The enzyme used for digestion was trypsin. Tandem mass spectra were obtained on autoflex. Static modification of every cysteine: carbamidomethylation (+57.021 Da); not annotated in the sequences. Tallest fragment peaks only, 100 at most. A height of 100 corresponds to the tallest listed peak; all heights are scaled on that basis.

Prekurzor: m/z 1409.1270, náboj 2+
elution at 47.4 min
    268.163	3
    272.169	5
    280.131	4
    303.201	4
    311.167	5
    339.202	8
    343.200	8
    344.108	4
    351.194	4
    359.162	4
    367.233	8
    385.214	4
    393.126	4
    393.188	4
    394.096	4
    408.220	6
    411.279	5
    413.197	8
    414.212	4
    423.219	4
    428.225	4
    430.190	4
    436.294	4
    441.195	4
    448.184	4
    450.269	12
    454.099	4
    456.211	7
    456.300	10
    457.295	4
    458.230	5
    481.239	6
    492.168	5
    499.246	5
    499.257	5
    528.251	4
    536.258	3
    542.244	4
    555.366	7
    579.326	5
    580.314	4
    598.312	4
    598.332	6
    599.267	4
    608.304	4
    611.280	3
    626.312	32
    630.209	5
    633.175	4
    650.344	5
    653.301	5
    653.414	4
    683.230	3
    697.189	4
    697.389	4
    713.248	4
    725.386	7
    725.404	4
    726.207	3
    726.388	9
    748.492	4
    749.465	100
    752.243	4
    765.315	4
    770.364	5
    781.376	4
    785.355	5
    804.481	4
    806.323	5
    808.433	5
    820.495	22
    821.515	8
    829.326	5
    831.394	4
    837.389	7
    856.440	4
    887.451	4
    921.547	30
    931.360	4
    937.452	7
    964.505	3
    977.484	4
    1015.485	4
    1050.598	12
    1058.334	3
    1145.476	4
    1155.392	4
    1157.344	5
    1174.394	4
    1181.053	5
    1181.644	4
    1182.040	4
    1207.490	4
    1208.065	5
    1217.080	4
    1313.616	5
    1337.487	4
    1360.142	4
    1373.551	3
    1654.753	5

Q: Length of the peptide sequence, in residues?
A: Residues: 26.

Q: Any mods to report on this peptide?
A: Yes. Modification(s): phosphorylation on T9.

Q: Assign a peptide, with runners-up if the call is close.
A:
1) GTEAPAVVT(+79.97)EEEDDDEETAPPVIAPR (secure)

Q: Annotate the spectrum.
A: y7+ = 749.47 | b7+ = 626.31 | y9+ = 921.55 | y8+ = 820.50 | y10+ = 1050.60 | y4+ = 456.30 | APAV internal = 339.20 | PAVV internal = 367.23 | b8+ = 725.39 | b10-H3PO4+ = 937.45 | y5+ = 555.37 | b5+ = 456.21 | y2+ = 272.17 | y22-H3PO4++ = 1181.05 | b9-H3PO4+ = 808.43 | b7-H2O+ = 608.30 | b4+ = 359.16 | parent-H3PO4++ = 1360.14 | a8+ = 697.39

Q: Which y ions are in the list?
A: y2, y4, y5, y7, y8, y9 and y10.